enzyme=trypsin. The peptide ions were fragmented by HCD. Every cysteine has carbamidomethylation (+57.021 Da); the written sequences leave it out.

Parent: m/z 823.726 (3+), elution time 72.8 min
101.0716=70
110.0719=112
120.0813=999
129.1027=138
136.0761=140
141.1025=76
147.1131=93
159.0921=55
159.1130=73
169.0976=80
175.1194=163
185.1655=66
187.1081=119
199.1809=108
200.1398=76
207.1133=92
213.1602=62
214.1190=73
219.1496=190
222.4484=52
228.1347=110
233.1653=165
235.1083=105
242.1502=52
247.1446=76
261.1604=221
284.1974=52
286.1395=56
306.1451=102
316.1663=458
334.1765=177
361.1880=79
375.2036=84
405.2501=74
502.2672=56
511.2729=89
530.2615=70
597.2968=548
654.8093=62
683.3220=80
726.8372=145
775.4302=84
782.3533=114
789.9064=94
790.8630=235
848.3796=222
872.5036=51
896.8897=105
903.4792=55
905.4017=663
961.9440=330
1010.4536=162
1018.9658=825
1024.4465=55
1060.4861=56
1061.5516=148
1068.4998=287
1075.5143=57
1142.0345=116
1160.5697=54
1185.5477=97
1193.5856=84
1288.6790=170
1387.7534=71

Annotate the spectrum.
{"175.1194": "y1 +R", "511.2729": "y8(2+)", "1193.5856": "y10 +GD", "597.2968": "y10(2+)", "654.8093": "y11(2+) +N[+0.9840]", "683.3220": "y12(2+) +G", "726.8372": "y13(2+) +S", "790.8630": "y14(2+) +Q", "848.3796": "y15(2+) +D", "905.4017": "y16(2+) +N", "961.9440": "y17(2+) +L", "1018.9658": "y18(2+) +N", "1068.4998": "y19(2+) +V", "1142.0345": "y20(2+) +F", "1185.5477": "y21(2+) +S", "187.1081": "b2 +VS", "334.1765": "b3 +F", "782.3533": "y14-NH3(2+)", "896.8897": "y16-NH3(2+)", "1010.4536": "y18-NH3(2+)", "169.0976": "b2-H2O", "316.1663": "b3-H2O", "530.2615": "b5-NH3", "159.1130": "a2", "200.1398": "int. NL-CO", "207.1133": "int. SF-CO", "214.1190": "int. VN", "219.1496": "int. FV-CO", "228.1347": "int. NL", "235.1083": "int. SF", "247.1446": "int. FV", "361.1880": "int. FVN", "101.0716": "Q immonium", "120.0813": "F immonium"}

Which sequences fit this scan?
VSFVNLNDQSGN[+0.9840]GDRLCFNVGR [99%]

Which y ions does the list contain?
y1, y8, y10, y11, y12, y13, y14, y15, y16, y17, y18, y19, y20 and y21.

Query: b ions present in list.
b2 and b3.

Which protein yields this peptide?
WD repeat-containing protein 20 (WDR20, Q8TBZ3), residues 50 to 71.

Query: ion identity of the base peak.
It is F immonium at m/z 120.0813: the immonium ion of phenylalanine.